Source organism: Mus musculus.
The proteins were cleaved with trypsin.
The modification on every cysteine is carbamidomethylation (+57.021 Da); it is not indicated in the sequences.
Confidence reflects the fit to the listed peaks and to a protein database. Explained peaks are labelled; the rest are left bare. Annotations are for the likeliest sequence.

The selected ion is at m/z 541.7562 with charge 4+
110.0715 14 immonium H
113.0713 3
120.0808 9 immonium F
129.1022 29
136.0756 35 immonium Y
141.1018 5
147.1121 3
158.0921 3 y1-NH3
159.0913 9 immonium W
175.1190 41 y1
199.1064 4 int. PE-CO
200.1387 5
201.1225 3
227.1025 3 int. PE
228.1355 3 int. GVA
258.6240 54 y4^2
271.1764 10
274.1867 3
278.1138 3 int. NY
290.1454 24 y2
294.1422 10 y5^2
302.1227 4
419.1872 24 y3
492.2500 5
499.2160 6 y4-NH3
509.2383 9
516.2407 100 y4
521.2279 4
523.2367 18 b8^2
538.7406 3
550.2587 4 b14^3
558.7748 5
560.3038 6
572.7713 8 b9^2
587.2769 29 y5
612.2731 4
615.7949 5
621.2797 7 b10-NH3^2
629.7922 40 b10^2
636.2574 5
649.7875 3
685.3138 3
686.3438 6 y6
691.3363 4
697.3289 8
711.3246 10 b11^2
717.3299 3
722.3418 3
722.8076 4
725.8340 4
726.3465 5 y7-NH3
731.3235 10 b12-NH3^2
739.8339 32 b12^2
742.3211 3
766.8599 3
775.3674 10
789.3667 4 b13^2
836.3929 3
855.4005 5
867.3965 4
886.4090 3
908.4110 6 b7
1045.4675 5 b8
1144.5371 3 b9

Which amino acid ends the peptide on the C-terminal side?
It is arginine (R).

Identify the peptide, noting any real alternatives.
1) KMNSWFNHVNYGVAPEDR - 99%

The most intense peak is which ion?
The ion y4 accounts for m/z 516.2407: the last 4 residues (PEDR), charge 1+.

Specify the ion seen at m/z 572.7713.
m/z 572.7713: b9^2, the first 9 residues (KMNSWFNHV), charge 2+.

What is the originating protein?
Flavin-containing monooxygenase 1 (Fmo1, P50285), residues 259 to 276.